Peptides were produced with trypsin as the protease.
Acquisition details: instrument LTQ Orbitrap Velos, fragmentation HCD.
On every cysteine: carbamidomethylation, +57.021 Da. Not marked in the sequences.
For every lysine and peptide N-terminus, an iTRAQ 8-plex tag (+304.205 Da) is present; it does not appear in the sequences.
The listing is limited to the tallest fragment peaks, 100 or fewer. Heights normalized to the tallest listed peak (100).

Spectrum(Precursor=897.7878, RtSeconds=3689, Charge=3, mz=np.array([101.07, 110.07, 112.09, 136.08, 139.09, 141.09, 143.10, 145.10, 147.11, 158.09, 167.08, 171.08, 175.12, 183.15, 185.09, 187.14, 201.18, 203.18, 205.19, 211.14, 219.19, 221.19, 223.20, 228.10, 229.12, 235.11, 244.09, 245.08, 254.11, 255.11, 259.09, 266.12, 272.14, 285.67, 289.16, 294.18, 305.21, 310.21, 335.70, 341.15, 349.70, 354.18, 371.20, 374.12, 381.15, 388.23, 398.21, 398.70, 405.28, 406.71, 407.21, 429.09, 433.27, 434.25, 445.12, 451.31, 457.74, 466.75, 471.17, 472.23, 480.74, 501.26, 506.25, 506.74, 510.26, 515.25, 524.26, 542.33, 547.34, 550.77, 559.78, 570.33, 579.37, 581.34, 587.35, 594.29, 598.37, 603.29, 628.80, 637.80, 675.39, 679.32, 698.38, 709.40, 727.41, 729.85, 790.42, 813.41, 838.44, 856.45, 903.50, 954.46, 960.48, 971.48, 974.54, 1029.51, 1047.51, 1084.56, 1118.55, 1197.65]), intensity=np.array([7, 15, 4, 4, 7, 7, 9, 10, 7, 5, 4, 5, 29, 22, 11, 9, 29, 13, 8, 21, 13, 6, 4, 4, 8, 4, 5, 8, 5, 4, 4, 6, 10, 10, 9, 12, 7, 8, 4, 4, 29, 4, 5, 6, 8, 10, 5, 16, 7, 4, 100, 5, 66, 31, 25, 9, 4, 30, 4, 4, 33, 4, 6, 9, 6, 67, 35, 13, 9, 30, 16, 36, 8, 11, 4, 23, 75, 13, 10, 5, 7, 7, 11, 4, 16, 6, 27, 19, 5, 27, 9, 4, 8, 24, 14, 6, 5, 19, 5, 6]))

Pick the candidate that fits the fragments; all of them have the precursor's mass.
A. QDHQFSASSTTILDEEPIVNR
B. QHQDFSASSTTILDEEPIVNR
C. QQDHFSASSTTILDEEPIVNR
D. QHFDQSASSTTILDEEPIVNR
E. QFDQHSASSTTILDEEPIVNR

Candidate B, QHQDFSASSTTILDEEPIVNR.

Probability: 99%
Labelled peaks:
407.21 b(4)++
598.37 y(5)
515.25 b(6)-H2O++
433.27 b(1)
570.33 b(2)
524.26 b(6)++
480.74 b(5)++
550.77 b(7)-H2O++
175.12 y(1)
349.70 b(3)++
856.45 y(7)
971.48 y(8)
594.29 b(8)-H2O++
183.15 int PI-CO
211.14 int PI
1084.56 y(9)
813.41 b(4)
727.41 y(6)
559.78 b(7)++
398.70 b(4)-NH3++
110.07 imm H
542.33 a(2)
603.29 b(8)++
581.34 y(5)-NH3
698.38 b(3)
272.14 y(2)-NH3
388.23 y(3)
285.67 b(2)++
289.16 y(2)
310.21 int PIV
960.48 b(5)
245.08 int DE
381.15 int HQD
229.12 int LD
305.21 cleaved tag
405.28 a(1)
101.07 imm Q
1029.51 b(6)-H2O
266.12 int HQ
374.12 int DEE
1197.65 y(10)
244.09 int QD
1118.55 b(7)
1047.51 b(6)
371.20 y(3)-NH3
398.21 b(4)-H2O++
838.44 y(7)-H2O
158.09 y(1)-NH3
637.80 b(9)-H2O++
472.23 b(5)-NH3++
259.09 int EE
954.46 y(8)-NH3
709.40 y(6)-H2O
471.17 int DEEP
235.11 int FS
112.09 imm R-NH3